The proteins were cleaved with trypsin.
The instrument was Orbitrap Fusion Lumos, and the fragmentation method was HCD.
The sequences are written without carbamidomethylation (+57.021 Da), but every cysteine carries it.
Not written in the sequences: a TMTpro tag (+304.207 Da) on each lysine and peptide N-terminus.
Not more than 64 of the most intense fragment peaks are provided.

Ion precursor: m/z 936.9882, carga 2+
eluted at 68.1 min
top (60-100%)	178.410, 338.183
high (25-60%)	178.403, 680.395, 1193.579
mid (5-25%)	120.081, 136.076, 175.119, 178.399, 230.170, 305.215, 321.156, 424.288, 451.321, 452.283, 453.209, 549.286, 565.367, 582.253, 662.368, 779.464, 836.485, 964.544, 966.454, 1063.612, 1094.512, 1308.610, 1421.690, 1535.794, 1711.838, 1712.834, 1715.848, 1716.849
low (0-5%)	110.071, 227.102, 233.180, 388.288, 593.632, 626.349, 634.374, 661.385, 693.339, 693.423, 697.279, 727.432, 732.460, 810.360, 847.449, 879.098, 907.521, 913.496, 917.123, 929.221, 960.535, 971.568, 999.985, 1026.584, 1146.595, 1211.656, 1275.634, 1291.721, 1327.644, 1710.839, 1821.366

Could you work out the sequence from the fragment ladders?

From precursor m/z 936.9882 and charge 2+, the neutral mass comes to 1871.962 Da.

Stepping through the y ions from the C-terminus, beginning from water plus a proton (19.018):
y1 175.119: +156.101 = R
y2 338.183: +163.064 = Y
y3 453.209: +115.026 = D
y4 582.253: +129.044 = E
y5 697.279: +115.026 = D
y6 810.360: +113.081 = L/I
y(n) 966.454: +156.094 = maybe R, or G + V; order not shown
y(n) 1094.512: +128.058 = maybe Q, or A + G; order not shown
y(n) 1193.579: +99.067 = V
y(n) 1308.610: +115.031 = D
y(n) 1421.690: +113.080 = L/I
Difference between MH+ and the last y ion: 451.28 = F with the terminal +304.21

b series, N-terminal end first, starting from the mass of a proton (1.007):
b1 452.283: +451.276 = F with the terminal +304.21
b2 565.367: +113.084 = L/I
b3 680.395: +115.028 = D
b4 779.464: +99.069 = V
b5 836.485: +57.021 = G
b6 907.521: +71.036 = A
b7 964.544: +57.023 = G
b8 1063.612: +99.068 = V
b10 1291.721: +228.109 = maybe D + L/I, or E + V, or M + P; order not shown
b12 1535.794: +244.073 = maybe D + E, or M(+15.99) + P; order not shown
Remaining mass between the last b ion and MH+ - H2O: 319.16 = maybe R + Y; order not shown

The matched peptide is FIDVGAGVIDEDYR, calculated mass 1871.959 Da. The ladders do not distinguish L from I.

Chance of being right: 0.99
Labelled peaks: imm F at 120.081, imm Y at 136.076, y1 at 175.119, whole tag at 305.215, y2-NH3 at 321.156, y2 at 338.183, a1 at 424.288, b1 at 452.283, y3 at 453.209, b2 at 565.367, y4 at 582.253, b3 at 680.395, y5 at 697.279, b4 at 779.464, y6 at 810.360, b5 at 836.485, b6 at 907.521, b7 at 964.544, y8 at 966.454, b8 at 1063.612, y10 at 1094.512, y11 at 1193.579, b10 at 1291.721, y12 at 1308.610, y13 at 1421.690, b12 at 1535.794